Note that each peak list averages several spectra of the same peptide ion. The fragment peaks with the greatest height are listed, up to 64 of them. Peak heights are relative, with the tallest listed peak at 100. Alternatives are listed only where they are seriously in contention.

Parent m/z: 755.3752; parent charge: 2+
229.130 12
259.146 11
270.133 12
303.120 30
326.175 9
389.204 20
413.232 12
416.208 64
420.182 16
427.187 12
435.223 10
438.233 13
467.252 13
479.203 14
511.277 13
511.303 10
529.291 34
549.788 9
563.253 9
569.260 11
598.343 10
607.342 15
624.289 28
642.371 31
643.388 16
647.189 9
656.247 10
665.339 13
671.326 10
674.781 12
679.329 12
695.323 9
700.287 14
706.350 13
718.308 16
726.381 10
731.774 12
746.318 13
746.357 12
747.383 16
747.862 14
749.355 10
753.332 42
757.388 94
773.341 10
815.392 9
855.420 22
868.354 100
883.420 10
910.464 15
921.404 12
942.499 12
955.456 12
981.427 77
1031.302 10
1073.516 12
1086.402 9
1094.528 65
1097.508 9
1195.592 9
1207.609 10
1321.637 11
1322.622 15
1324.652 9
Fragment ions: 624.289 y5, 753.332 y6, 868.354 y7, 981.427 y8, 1094.528 y9, 1207.609 y10, 1321.637 y11, 303.120 b3, 416.208 b4, 529.291 b5, 642.371 b6, 757.388 b7, 511.277 b5-H2O, 746.357 prec-H2O²⁺, 1322.622 y11+i
Peptide candidates:
1. TSNILLDEEYNAK | secure
Modified residues: none
Molecular formula: C65H104N16O25
Monoisotopic mass: 1508.7359 Da
Share of listed intensity explained: 51%
Bonds covered: 7 of 12
Residues the ladder does not order: T1-S2, E9-K13

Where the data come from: The sample material stems from Zea mays. MS2 fragmentation method: CID.